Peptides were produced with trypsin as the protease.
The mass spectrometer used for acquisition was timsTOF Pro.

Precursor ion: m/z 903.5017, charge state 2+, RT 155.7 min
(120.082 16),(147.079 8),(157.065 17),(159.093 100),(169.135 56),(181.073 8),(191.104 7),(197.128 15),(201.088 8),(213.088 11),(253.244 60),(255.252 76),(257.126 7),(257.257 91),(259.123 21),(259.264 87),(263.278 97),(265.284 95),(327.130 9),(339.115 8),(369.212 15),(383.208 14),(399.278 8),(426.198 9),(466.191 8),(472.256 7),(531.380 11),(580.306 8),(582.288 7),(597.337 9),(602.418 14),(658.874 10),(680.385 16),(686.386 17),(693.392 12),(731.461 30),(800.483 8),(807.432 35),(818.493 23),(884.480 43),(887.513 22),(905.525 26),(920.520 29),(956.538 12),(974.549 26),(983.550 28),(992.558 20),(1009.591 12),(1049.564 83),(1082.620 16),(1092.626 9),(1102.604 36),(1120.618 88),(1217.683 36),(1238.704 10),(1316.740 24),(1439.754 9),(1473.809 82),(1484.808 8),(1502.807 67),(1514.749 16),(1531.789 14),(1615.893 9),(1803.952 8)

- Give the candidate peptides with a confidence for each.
  (tmtpro)-ILAESSSQPVWLTA
Conf.: high, 99%
Other possibilities: n/a

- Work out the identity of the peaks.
  159.093 [imm W], 1120.618 [b8], 1502.807 [b11], 1102.604 [b8-H2O], 1217.683 [b9], 731.461 [b4], 974.549 [b7-H2O], 905.525 [b6], 1316.740 [b10], 818.493 [b5], 887.513 [b6-H2O], 992.558 [b7], 686.386 [y6], 602.418 [b3], 383.208 [internal PVW], 531.380 [b2], 597.337 [internal PVWLT], 1092.626 [a8], 1615.893 [b12], 800.483 [b5-H2O], 1484.808 [b11-H2O], 472.256 [y4-H2O], 191.104 [y2]